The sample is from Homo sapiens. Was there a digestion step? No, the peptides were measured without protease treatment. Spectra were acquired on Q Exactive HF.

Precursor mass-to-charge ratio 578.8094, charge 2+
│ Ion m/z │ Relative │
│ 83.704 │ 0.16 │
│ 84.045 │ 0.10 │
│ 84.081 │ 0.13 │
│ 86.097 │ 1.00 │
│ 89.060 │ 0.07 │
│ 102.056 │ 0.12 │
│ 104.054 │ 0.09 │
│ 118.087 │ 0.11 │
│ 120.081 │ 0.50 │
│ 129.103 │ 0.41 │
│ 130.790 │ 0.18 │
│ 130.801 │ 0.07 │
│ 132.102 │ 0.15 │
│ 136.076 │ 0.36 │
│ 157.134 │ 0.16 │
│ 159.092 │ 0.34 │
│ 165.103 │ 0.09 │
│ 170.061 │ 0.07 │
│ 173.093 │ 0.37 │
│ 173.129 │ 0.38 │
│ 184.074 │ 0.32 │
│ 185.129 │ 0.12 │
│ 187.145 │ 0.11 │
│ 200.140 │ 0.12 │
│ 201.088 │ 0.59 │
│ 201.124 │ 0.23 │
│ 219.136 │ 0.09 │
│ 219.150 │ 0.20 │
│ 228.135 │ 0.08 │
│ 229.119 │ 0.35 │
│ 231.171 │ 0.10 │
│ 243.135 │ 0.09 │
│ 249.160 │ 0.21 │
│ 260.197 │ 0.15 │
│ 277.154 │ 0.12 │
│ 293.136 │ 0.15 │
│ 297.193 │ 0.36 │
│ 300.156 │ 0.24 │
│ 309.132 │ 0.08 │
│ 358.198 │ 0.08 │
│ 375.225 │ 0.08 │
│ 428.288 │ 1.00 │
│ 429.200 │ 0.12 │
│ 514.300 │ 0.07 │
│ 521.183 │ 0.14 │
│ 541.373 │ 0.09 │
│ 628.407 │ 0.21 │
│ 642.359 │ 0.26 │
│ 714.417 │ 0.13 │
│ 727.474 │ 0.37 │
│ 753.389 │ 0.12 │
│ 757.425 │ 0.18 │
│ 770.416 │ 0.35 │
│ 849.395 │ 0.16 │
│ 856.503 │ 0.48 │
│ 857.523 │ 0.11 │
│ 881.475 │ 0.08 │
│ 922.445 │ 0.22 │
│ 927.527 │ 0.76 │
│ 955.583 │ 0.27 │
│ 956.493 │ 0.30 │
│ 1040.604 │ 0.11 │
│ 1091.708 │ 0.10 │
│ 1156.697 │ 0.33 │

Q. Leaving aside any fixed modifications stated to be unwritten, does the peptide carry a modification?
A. No modification to report.

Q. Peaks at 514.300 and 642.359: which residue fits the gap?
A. Taking the difference yields 128.059, in agreement with glutamine (Q), residue mass 128.059.

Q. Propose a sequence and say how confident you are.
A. SLWQQRPEL, probability 99%

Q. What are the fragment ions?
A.
imm(E-H2O) 84.05
imm(L/I) 86.10
imm(E) 102.06
y1+ 132.10
imm(W) 159.09
a2+ 173.13
b2+ 201.12
y2-H2O+ 243.14
y3+ 358.20
y4+ 514.30
y5+ 642.36
y6-NH3+ 753.39
y6+ 770.42
y7+ 956.49